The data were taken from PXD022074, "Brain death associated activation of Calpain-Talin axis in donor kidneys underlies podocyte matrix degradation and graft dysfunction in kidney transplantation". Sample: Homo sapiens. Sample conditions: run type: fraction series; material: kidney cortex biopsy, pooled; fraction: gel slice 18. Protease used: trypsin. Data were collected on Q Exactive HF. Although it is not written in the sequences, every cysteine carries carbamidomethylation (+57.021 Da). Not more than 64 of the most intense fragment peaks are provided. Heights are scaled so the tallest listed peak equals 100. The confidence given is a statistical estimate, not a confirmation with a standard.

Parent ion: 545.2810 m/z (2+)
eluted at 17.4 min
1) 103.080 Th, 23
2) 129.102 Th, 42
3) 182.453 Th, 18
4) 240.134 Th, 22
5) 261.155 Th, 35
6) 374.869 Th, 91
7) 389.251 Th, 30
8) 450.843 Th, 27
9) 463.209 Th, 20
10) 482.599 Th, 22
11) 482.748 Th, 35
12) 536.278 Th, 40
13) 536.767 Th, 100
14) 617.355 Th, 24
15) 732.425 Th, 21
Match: QSEQVEKNK
Est. probability: 0.90
Other candidates: none
Mods: none
Chemical formula: C44H76N14O18
Monoisotopic mass: 1088.5462 Da
Mass error: +1.1 ppm
Intensity explained: 49%
Species: Homo sapiens
Observed mass: 1088.547 Da
Order not shown by the fragments: Q1-Q4, V5-E6, N8-K9
Ion assignments: 129.102 -> y1-H2O, 261.155 -> y2, 389.251 -> y3, 536.278 -> precursor-H2O 2+, 536.767 -> precursor-NH3 2+, 617.355 -> y5